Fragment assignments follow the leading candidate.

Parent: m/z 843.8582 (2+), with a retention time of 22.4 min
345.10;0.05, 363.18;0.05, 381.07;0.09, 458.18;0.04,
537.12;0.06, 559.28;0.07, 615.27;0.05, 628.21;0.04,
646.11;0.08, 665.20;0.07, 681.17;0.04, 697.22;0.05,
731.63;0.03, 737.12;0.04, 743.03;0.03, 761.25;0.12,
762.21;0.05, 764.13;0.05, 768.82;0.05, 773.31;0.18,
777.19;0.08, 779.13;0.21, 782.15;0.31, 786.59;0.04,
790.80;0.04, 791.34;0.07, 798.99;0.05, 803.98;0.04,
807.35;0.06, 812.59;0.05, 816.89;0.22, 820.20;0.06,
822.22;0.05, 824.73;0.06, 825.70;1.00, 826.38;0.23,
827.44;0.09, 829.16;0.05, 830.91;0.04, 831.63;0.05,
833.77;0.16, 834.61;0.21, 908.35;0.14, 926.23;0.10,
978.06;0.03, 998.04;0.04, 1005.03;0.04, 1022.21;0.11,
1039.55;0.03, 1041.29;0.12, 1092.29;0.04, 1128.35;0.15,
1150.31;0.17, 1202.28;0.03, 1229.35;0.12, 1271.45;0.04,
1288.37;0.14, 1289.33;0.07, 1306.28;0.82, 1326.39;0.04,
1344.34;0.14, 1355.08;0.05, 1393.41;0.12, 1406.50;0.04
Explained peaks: 1306.28 [b12], 779.13 [y8], 834.61 [parent-H2O++], 1150.31 [b10], 1128.35 [y11], 1288.37 [b12-H2O], 908.35 [b8 or y9-H2O], 1344.34 [y13], 1229.35 [y12], 761.25 [b7 or y8-H2O], 1041.29 [y10], 1393.41 [b13], 1022.21 [b9], 926.23 [y9], 381.07 [y4], 646.11 [b6], 665.20 [y7], 537.12 [y6], 628.21 [b6-H2O], 1326.39 [y13-H2O], 458.18 [b4], 743.03 [b7-H2O]
Potential peptides:
1. DNIDTSDFNQGVSSTS (prob. 0.99)
Mods: none; Chemical formula: C67H103N19O32; Calculated mass: 1685.7017 Da; Precursor mass error: +0.1 ppm; Intensity explained: 45%; Cleavages seen: 10 of 15; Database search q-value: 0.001; Precursor neutral mass: 1685.702 Da; Peptide ends: one end was not made by the enzyme; Order not shown by the fragments: D1-I3, G11-V12, S14-S16

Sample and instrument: The study covers Halobacterium salinarum and Homo sapiens. The study monitors systematic precursor mass shifts in high-resolution LC-MS/MS proteomics data, using tryptic digests of Halobacterium salinarum NRC-1 lysates, including a gas vesicle-depleted lysate, and human lung adenocarcinoma cell line lysates. This run is a gas vesicle-depleted lysate of H. salinarum NRC-1. Digestion of the proteins employed trypsin. MS2 spectra: CID, acquired on LTQ Orbitrap. MS2 resolution: low (0.5 m/z tolerance).